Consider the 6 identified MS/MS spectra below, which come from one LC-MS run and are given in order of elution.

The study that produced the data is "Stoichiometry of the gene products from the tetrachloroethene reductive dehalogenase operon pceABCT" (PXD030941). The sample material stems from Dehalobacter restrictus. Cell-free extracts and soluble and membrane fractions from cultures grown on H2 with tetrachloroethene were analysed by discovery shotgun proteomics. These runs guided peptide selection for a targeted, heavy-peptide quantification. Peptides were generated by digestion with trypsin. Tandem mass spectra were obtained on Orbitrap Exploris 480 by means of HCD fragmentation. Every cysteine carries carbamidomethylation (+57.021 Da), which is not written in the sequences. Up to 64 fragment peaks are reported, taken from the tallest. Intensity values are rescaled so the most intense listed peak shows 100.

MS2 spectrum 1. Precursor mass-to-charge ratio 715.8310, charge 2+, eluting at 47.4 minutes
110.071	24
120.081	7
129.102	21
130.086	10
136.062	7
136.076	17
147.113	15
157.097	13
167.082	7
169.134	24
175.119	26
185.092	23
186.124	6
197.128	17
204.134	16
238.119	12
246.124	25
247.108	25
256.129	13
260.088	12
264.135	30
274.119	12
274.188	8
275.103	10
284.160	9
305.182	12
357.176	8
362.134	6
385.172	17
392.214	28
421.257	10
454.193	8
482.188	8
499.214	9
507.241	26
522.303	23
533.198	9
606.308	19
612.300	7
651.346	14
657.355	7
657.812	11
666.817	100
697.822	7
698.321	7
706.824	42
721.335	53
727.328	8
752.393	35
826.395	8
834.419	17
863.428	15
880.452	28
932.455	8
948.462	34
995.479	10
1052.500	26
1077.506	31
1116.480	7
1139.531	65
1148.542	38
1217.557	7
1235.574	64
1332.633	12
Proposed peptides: {"QYSGDQTETFVR": "very high, 99%"}
Precursor mass error: +0.1 ppm | Matched intensity: 33% | Bonds covered: 10 of 11 | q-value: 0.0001 | Protein's organism: Dehalobacter restrictus | Residues the ladder does not order: Q1-Y2
Peaks accounted for:
y10	1139.531
p-H2O²⁺	706.824
y6	752.393
a2	264.135
y7	880.452
y1	175.119
y9	1052.500
y4	522.303
immonium Y	136.076
y7-NH3	863.428
y5	651.346
int(SGD)	260.088
b2-H2O	274.119
y3	421.257
b2-NH3	275.103
y8	995.479
b5-H2O	533.198
y2	274.188
immonium F	120.081
b3-NH3	362.134
Apparently also in the isolation window: VPSAENIDVDSTGK [z=2] - y1 147.113, b2 197.128, y2 204.134, b3 284.160, y3 305.182, y4 392.214, y5 507.241, y6 606.308, y7 721.335, b8 826.395, y8 834.419, y9 948.462, y10 1077.506, y11 1148.542, y12 1235.574, y13 1332.633

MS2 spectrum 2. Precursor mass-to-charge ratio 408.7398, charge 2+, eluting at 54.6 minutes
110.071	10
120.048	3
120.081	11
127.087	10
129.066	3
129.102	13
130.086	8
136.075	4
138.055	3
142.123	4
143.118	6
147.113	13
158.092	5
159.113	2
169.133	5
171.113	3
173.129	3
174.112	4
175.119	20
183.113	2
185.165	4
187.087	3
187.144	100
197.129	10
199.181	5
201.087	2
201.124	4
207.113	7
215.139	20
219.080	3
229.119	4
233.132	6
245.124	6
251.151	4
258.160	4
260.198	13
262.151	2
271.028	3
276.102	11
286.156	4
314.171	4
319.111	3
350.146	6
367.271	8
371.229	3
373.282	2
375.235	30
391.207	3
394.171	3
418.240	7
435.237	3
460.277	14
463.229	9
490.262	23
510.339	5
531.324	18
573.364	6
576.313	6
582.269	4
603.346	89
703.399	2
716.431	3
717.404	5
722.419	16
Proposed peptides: {"VWLVSGR": "high, 90%"}
Precursor mass error: -0.4 ppm | Matched intensity: 10% | Bonds covered: 4 of 6 | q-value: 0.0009 | Protein's organism: Dehalobacter restrictus | Residues the ladder does not order: V4-G6
Peaks accounted for:
y1	175.119
y5	531.324
y4	418.240
y6	717.404
y1-NH3	158.092
b2	286.156
a2	258.160

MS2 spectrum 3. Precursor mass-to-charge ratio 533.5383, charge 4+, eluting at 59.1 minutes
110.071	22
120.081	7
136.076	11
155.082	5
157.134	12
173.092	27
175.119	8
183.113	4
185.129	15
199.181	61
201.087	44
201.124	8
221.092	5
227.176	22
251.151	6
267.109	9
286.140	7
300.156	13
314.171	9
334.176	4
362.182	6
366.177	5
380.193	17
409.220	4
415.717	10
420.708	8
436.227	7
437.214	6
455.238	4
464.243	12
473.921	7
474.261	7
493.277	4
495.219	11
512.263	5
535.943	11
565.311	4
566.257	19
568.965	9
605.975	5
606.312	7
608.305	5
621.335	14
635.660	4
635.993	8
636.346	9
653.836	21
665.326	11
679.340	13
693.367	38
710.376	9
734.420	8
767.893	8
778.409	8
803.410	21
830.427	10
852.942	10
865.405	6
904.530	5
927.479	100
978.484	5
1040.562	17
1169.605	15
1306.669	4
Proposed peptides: {"ILAEVADLHEIPHGAYNIR": "very high, 99%"}
Precursor mass error: +0.9 ppm | Matched intensity: 80% | Bonds covered: 14 of 18 | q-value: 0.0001 | Protein's organism: Dehalobacter restrictus | Residues the ladder does not order: A3-E4, Y16-I18
Peaks accounted for:
y8	927.479
a2	199.181
int(AE)	201.087
y6	693.367
int(AE-CO)	173.092
immonium H	110.071
b2	227.176
y11²⁺	653.836
y14²⁺	803.410
y9	1040.562
int(LHE)	380.193
y10	1169.605
int(LA)	185.129
int(AEV)	300.156
int(LA-CO)	157.134
y8²⁺	464.243
immonium Y	136.076
int(DLHE)	495.219
y14³⁺	535.943
y15²⁺	852.942
y7²⁺	415.717
y7	830.427
y15³⁺	568.965
y12²⁺	710.376
y5	636.346
int(LAE)	314.171
int(HE)	267.109
y13²⁺	767.893
y1	175.119
y17³⁺ isotope	635.993
int(VAD)	286.140
y11³⁺	436.227
y12³⁺	473.921
int(ADLH)	437.214
int(LHE-H2O)	362.182
int(LH)	251.151
int(DLH)	366.177
y13³⁺	512.263
y4	565.311
y17³⁺	635.660
int(LHEI)	493.277
y11	1306.669
Apparently also in the isolation window: YGLIFAGAQK [z=2] - b2 221.092, b3 334.176, y6 621.335, y7 734.420, y9 904.530

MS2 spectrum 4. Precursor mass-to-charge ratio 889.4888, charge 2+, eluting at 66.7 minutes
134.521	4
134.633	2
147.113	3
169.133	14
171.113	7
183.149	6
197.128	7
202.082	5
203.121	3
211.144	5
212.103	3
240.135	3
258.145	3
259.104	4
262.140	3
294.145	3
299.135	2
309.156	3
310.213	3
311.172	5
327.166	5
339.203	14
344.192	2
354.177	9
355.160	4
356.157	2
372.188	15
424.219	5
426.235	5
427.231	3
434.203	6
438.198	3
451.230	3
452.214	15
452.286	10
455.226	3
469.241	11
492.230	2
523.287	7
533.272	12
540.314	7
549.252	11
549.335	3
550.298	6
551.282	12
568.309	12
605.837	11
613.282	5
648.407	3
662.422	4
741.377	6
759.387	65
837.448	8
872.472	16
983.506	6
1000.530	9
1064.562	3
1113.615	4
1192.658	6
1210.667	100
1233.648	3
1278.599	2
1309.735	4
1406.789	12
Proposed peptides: {"LGSNPVPIQLPIGTEDK": "very high, 99%"}
Precursor mass error: +0.5 ppm | Matched intensity: 85% | Bonds covered: 13 of 16 | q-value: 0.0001 | Protein's organism: Dehalobacter restrictus | Residues the ladder does not order: L1-G2, P11-I12, T14-E15
Peaks accounted for:
y11	1210.667
y7	759.387
y8	872.472
b5-NH3	452.214
b4	372.188
int(PIQ)	339.203
int(PV-CO)	169.133
b6	568.309
y13	1406.789
b6-NH3	551.282
y5	549.252
b5	469.241
y11²⁺	605.837
int(PIQL)	452.286
y9	1000.530
b4-H2O	354.177
int(PV)	197.128
a6	540.314
b2	171.113
y7-H2O	741.377
int(PI-CO)	183.149
b6-H2O	550.298
y11-H2O	1192.658
y9-NH3	983.506
int(PIGTED)	613.282
int(SN)	202.082
int(NPV)	311.172
int(PI)	211.144
y10	1113.615
y12	1309.735
int(PIQLPI)	662.422
b4-NH3	355.160
int(GSN)	259.104
b5-H2O	451.230
y2	262.140
b3	258.145
int(VPI)	310.213
int(NP)	212.103
b3-H2O	240.135
int(PVPIQL)	648.407
y1	147.113
y4	492.230
int(GSNP)	356.157
a4	344.192
int(SNP)	299.135

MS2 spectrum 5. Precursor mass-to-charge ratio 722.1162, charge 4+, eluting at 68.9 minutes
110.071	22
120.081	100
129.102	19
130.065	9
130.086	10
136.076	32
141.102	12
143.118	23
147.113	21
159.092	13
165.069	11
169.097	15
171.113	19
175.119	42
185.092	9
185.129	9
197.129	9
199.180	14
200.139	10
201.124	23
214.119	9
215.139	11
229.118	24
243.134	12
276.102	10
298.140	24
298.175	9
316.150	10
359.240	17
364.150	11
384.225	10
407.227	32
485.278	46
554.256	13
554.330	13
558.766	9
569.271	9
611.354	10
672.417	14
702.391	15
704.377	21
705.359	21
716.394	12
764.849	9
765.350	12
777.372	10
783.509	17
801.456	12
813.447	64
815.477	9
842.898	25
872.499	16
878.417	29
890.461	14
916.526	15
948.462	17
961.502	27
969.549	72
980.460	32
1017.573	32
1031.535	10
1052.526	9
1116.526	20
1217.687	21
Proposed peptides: {"RM(+15.99)QGYDVLHPIGWDAFGLPAENAAIK": "high, 90%"}
Precursor mass error: +0.9 ppm | Matched intensity: 40% | Bonds covered: 7 of 25 | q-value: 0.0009 | Protein's organism: Dehalobacter restrictus | Residues the ladder does not order: R1-H9, P10-D14, F16-G17, A20-I25
Peaks accounted for:
immonium F	120.081
y8	813.447
b17²⁺	980.460
immonium Y	136.076
y8²⁺	407.227
b15²⁺	878.417
b14²⁺	842.898
int(PAE)	298.140
immonium H	110.071
y1	147.113
b9	1116.526
y1-H2O	129.102
immonium W	159.092
int(PAENAA)	554.256
y7	716.394
y1-NH3	130.086
b9-CH4SO	1052.526
int(PIGWD)	569.271
b9²⁺	558.766
Apparently also in the isolation window: SPILCFIGPPGVGK [z=2] - b2 185.092, b3 298.175, y6 554.330, y7 611.354, y10 1031.535

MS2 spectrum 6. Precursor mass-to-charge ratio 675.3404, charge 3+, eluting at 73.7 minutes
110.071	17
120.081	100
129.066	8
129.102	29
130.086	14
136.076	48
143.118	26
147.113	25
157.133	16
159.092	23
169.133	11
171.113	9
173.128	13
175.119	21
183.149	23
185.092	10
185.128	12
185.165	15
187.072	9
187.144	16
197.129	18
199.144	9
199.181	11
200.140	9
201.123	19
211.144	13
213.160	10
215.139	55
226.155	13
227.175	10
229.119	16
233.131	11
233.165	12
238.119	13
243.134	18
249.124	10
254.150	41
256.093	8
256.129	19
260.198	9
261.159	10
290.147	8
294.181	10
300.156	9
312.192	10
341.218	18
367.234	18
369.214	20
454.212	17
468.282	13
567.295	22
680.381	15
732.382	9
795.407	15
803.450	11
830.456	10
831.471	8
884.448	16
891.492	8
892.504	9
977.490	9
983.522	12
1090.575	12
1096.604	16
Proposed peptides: {"EIPSAIVFENEDILCFK": "high, 90%"}
Precursor mass error: +1.1 ppm | Matched intensity: 37% | Bonds covered: 7 of 16 | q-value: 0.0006 | Protein's organism: Dehalobacter restrictus | Residues the ladder does not order: E1-I2, P3-E11
Peaks accounted for:
immonium F	120.081
a2	215.139
y1-H2O	129.102
y1	147.113
y4	567.295
int(IPSA)	369.214
int(PSA)	256.129
b2	243.134
y3	454.212
y6	795.407
y5	680.381
y1-NH3	130.086
int(PSAIV)	468.282
int(PSA-H2O)	238.119
a3	312.192
y2	294.181